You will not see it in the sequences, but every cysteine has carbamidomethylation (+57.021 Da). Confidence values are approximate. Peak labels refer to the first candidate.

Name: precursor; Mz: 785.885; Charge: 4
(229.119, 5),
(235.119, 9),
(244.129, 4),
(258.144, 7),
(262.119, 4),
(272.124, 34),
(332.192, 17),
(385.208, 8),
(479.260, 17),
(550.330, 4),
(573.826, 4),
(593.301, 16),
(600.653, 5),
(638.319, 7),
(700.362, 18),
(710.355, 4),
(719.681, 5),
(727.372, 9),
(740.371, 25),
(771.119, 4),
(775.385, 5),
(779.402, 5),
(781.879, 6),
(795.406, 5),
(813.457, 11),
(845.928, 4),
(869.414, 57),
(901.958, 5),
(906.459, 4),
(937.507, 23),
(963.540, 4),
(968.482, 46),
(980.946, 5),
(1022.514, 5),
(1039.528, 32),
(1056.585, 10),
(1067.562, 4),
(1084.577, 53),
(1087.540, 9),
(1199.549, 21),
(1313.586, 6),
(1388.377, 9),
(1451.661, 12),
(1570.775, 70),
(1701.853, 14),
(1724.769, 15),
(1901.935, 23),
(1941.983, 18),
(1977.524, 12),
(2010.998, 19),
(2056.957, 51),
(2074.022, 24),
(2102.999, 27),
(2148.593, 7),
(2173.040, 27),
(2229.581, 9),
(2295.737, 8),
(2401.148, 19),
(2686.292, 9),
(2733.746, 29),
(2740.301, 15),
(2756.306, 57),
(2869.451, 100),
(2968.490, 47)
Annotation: 332.192 = y3+, 479.260 = y4+, 593.301 = y5+, 740.371 = y6+, 869.414 = y7+, 968.482 = y8+, 1039.528 = y9+, 1199.549 = y10+, 1313.586 = y11+, 2056.957 = y17+, 2756.306 = y23+, 2968.490 = y25+, 272.124 = b2+, 385.208 = b3+, 727.372 = b6+, 937.507 = b8+, 1084.577 = b9+, 1941.983 = b16+, 2173.040 = b18+, 2401.148 = b20+, 258.144 = y2-NH3+, 244.129 = a2+, 1056.585 = a9+, 229.119 = internal-VE, 235.119 = internal-PH, 262.119 = internal-FN
Putative peptide: [+43.0058]-EVLADRPLFPHVLCHNCAVEFNFGQK
Probability: 85%
Next best: something unlisted, probability 15%
PTMs: carbamylation on the N-terminus
Elemental formula: C140H210N40O39S2
Order taken from the database: A4-R6, P7-L8, P10-H15, G24-K26

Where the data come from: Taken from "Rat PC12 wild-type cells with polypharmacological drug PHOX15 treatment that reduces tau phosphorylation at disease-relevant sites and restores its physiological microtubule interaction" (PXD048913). organism=Rattus norvegicus. The digestion used trypsin. These spectra were measured on Q Exactive.